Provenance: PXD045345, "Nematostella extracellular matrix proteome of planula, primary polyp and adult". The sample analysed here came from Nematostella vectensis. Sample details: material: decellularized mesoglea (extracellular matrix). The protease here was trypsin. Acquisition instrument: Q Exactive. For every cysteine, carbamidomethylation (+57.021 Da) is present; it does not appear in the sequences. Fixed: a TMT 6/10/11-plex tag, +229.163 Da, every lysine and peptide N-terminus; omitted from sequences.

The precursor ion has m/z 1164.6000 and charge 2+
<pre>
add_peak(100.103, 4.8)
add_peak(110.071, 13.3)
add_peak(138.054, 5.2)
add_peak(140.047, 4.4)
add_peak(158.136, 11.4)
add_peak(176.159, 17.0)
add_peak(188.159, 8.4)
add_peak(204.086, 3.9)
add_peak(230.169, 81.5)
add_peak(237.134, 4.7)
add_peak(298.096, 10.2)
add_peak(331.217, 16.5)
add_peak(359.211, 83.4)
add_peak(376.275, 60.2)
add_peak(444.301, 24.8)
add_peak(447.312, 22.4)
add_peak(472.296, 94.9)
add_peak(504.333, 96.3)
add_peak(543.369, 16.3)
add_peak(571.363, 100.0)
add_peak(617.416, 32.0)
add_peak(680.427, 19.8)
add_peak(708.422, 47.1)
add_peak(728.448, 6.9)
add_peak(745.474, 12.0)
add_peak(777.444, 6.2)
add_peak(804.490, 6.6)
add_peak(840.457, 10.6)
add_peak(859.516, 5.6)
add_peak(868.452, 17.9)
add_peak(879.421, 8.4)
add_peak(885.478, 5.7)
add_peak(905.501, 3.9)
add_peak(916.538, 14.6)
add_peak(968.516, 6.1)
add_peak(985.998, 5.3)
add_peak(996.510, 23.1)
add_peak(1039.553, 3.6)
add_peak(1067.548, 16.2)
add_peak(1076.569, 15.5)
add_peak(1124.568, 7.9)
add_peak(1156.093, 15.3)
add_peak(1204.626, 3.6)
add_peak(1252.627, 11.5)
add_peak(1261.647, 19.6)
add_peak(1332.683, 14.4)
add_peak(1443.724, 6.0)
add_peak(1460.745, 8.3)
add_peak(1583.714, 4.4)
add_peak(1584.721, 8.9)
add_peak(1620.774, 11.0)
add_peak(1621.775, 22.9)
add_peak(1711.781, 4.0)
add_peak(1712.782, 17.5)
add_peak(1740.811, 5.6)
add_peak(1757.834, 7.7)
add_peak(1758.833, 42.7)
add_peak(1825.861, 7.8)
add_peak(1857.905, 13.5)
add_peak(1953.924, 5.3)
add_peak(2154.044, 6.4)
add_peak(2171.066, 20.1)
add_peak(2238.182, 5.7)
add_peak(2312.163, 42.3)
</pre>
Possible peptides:
1. EIVHCQAGQCGNQIGAK: 99%
PTMs: only the fixed ones | Molecular formula: C91[13C]8H164N28[15N]2O30S2 | Calculated mass: 2327.1880 Da | Mass error: -1.1 ppm | Matched intensity: 78% | Backbone bonds with an ion: 16 of 16 | Precursor neutral mass: 2327.185 Da
Ions assigned:
- 376.275: y1
- 447.312: y2
- 504.333: y3
- 617.416: y4
- 745.474: y5
- 859.516: y6
- 916.538: y7
- 1076.569: y8
- 1204.626: y9
- 1261.647: y10
- 1332.683: y11
- 1460.745: y12
- 1620.774: y13
- 1757.834: y14
- 879.421: y14^2+
- 359.211: b1
- 472.296: b2
- 571.363: b3
- 708.422: b4
- 868.452: b5
- 996.510: b6
- 1067.548: b7
- 1124.568: b8
- 1252.627: b9
- 1583.714: b12
- 1711.781: b13
- 728.448: y5-NH3
- 1443.724: y12-NH3
- 1740.811: y14-NH3
- 331.217: a1
- 444.301: a2
- 543.369: a3
- 680.427: a4
- 840.457: a5
- 968.516: a6
- 1039.553: a7
- 1156.093: prec-NH3^2+
- 237.134: int. VH
- 298.096: int. HC
- 110.071: immonium H
- 230.169: cleaved tag